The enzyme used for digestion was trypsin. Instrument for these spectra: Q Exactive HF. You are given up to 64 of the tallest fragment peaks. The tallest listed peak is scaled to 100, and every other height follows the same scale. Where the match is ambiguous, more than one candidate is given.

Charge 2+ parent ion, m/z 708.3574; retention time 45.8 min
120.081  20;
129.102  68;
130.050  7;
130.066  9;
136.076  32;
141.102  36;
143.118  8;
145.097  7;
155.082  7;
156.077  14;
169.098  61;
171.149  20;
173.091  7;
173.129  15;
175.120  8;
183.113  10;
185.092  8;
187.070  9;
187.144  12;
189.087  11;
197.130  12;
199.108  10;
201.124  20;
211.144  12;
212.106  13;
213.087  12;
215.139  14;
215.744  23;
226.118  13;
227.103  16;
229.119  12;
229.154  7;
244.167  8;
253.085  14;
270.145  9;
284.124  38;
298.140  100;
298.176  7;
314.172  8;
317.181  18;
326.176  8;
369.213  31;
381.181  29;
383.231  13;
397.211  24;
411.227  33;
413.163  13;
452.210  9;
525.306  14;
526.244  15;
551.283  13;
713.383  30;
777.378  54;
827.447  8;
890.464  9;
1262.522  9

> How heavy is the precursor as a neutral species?
1414.700 Da. Working: subtract the proton mass 1.00728 from the m/z, then multiply by 2.

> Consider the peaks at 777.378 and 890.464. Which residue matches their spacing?
It works out to 113.086, which fits leucine or isoleucine (L/I) (residue mass 113.084).

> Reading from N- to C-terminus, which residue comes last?
Serine (S)

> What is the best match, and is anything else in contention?
1. IDPAELPEGIKM[Oxidation]S (99%)

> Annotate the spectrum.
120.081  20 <none>;
129.102  68 <none>;
130.050  7 <none>;
130.066  9 <none>;
136.076  32 <none>;
141.102  36 <none>;
143.118  8 <none>;
145.097  7 <none>;
155.082  7 <none>;
156.077  14 <none>;
169.098  61 <none>;
171.149  20 <none>;
173.091  7 <none>;
173.129  15 <none>;
175.120  8 <none>;
183.113  10 <none>;
185.092  8 <none>;
187.070  9 <none>;
187.144  12 <none>;
189.087  11 <y2-CH4SO>;
197.130  12 <none>;
199.108  10 <none>;
201.124  20 <a2>;
211.144  12 <none>;
212.106  13 <none>;
213.087  12 <none>;
215.139  14 <none>;
215.744  23 <none>;
226.118  13 <none>;
227.103  16 <none>;
229.119  12 <b2>;
229.154  7 <none>;
244.167  8 <none>;
253.085  14 <y2>;
270.145  9 <none>;
284.124  38 <none>;
298.140  100 <none>;
298.176  7 <a3>;
314.172  8 <none>;
317.181  18 <y3-CH4SO>;
326.176  8 <b3>;
369.213  31 <a4>;
381.181  29 <y3>;
383.231  13 <none>;
397.211  24 <b4>;
411.227  33 <none>;
413.163  13 <none>;
452.210  9 <none>;
525.306  14 <none>;
526.244  15 <b5>;
551.283  13 <y5>;
713.383  30 <y7-CH4SO>;
777.378  54 <y7>;
827.447  8 <none>;
890.464  9 <y8>;
1262.522  9 <none>

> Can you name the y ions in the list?
y2, y3, y5, y7 and y8.

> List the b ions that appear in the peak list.
b2, b3, b4 and b5.

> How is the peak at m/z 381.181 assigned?
The m/z 381.181 peak is y3, meaning the last 3 residues (KMS), charge 1+.